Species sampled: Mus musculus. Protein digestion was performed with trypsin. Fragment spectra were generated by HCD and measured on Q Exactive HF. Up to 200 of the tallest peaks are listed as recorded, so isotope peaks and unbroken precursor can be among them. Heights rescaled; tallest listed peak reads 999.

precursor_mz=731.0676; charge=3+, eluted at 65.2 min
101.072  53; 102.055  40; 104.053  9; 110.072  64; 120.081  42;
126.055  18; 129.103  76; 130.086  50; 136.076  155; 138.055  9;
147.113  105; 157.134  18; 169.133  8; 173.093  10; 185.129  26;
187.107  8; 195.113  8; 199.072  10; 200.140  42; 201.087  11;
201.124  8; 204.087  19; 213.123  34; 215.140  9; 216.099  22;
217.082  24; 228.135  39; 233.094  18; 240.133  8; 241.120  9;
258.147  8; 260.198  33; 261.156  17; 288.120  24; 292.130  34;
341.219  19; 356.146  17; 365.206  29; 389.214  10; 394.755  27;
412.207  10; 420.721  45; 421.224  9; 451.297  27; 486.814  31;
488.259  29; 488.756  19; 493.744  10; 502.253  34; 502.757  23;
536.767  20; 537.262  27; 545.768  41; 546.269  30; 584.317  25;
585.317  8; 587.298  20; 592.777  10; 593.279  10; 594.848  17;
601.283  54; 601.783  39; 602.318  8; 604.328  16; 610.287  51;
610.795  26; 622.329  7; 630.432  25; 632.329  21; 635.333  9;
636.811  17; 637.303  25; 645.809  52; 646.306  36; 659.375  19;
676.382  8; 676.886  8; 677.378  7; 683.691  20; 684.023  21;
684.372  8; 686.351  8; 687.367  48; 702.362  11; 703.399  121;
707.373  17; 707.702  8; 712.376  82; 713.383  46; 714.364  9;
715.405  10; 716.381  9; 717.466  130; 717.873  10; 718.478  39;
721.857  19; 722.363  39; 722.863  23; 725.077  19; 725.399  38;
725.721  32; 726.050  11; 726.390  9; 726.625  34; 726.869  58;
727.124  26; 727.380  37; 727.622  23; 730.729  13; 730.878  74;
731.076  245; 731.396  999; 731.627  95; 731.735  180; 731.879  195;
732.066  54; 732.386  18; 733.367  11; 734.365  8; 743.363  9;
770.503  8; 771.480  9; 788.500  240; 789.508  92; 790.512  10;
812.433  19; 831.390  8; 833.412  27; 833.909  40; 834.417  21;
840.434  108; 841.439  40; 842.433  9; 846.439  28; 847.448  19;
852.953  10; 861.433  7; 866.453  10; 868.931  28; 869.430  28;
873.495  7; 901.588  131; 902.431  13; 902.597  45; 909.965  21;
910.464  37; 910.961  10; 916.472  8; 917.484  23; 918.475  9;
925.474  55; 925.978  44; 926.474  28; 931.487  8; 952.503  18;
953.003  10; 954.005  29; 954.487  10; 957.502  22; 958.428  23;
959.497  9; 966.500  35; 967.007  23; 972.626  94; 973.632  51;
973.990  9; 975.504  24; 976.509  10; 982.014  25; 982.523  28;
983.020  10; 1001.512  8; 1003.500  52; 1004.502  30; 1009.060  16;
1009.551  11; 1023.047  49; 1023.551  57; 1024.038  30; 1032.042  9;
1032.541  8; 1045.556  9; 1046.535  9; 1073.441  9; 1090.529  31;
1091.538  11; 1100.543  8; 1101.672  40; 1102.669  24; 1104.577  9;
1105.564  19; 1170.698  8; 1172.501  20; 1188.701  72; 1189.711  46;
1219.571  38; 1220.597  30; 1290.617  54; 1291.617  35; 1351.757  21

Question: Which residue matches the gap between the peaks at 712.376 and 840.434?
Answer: The residue matching the gap of 128.058 is glutamine (Q), residue mass 128.059.

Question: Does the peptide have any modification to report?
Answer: No modification to report.

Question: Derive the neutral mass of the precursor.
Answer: 2190.181 Da [(m/z − 1.00728) × 3].

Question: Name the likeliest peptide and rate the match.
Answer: LNREAQQYSEALASTRILK (prob. 0.99)

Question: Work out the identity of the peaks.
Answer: Q immonium 101.07 | E immonium 102.06 | y(1)-H2O 129.10 | y(1)-NH3 130.09 | Y immonium 136.08 | y(1) 147.11 | int AL-CO 157.13 | int EA-CO 173.09 | int AL 185.13 | int SE-H2O 199.07 | a(2) 200.14 | int EA 201.09 | int SE 217.08 | b(2) 228.14 | y(2) 260.20 | int SEA 288.12 | int QY 292.13 | y(7)^2 394.76 | b(7)-NH3^2 412.21 | b(7)^2 420.72 | b(7)^2 13C 421.22 | y(8)^2 451.30 | y(9)^2 486.81 | b(8)-NH3^2 493.74 | b(8)^2 502.25 | b(8)^2 13C 502.76 | b(9)-H2O^2 536.77 | b(9)-NH3^2 537.26 | b(9)^2 545.77 | b(9)^2 13C 546.27 | b(5) 584.32 | b(5) 13C 585.32 | y(11)^2 594.85 | b(10)-H2O^2 601.28 | b(10)-H2O^2 13C 601.78 | b(10)^2 610.29 | y(5) 630.43 | b(11)-H2O^2 636.81 | b(11)-NH3^2 637.30 | b(11)^2 645.81 | b(11)^2 13C 646.31 | y(12)^2 676.38 | y(12)^2 13C 676.89 | b(12)^2 702.36 | b(6) 712.38 | b(6) 13C 713.38 | y(6) 717.47 | p-NH3^3 725.40 | y(7)-NH3 771.48 | y(7) 788.50 | y(7) 13C 789.51 | y(7) 13C2 790.51 | b(7) 840.43 | b(7) 13C 841.44 | y(8) 901.59 | y(8) 13C 902.60 | b(16)^2 909.97 | b(16)^2 13C 910.46 | b(16)^2 13C2 910.96 | b(17)-H2O^2 957.50 | b(17)^2 966.50 | b(17)^2 13C 967.01 | y(9) 972.63 | y(9) 13C 973.63 | a(8) 975.50 | a(8) 13C 976.51 | b(8) 1003.50 | b(8) 13C 1004.50 | b(18)^2 1023.05 | b(18)^2 13C 1023.55 | b(9) 1090.53 | b(9) 13C 1091.54 | y(10) 1101.67 | y(10) 13C 1102.67 | y(11)-H2O 1170.70 | y(11) 1188.70 | y(11) 13C 1189.71 | b(10) 1219.57 | b(11) 1290.62 | b(11) 13C 1291.62 | y(12) 1351.76

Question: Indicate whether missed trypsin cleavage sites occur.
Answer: 2, namely after R3 and R16.

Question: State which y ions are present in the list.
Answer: y1, y2, y5, y6, y7, y8, y9, y10, y11 and y12.

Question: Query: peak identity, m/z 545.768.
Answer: It is b(9)^2 at m/z 545.768: the first 9 residues (LNREAQQYS), charge 2+.